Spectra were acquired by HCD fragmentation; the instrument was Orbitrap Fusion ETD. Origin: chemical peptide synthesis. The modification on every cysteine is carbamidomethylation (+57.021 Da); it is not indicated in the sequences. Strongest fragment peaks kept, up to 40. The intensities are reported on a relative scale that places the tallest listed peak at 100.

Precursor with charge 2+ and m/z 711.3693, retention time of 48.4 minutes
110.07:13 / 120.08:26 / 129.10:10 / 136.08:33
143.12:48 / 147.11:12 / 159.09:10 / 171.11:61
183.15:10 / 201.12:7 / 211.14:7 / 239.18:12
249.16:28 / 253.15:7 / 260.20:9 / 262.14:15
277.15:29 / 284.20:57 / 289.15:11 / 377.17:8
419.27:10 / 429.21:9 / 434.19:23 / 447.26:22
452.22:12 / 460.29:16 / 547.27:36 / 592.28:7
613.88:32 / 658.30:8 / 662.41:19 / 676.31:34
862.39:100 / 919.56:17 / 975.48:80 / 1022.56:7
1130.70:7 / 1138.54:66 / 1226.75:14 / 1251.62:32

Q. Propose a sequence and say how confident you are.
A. AVLYIWELGDDK, confident, 99%

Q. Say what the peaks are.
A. 147.11 (y1) | 262.14 (y2) | 377.17 (y3) | 434.19 (y4) | 547.27 (y5) | 676.31 (y6) | 862.39 (y7) | 975.48 (y8) | 1138.54 (y9) | 1251.62 (y10) | 171.11 (b2) | 284.20 (b3) | 447.26 (b4) | 129.10 (y1-H2O) | 658.30 (y6-H2O) | 143.12 (a2) | 419.27 (a4) | 249.16 (internal-LY-CO) | 277.15 (internal-LY) | 429.21 (internal-IWE) | 592.28 (internal-YIWE) | 136.08 (imm(Y)) | 159.09 (imm(W))

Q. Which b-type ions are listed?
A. b2, b3 and b4.

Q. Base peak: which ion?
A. For m/z 862.39, the assignment is y7: the last 7 residues (WELGDDK), charge 1+.

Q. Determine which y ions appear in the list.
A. y1, y2, y3, y4, y5, y6, y7, y8, y9 and y10.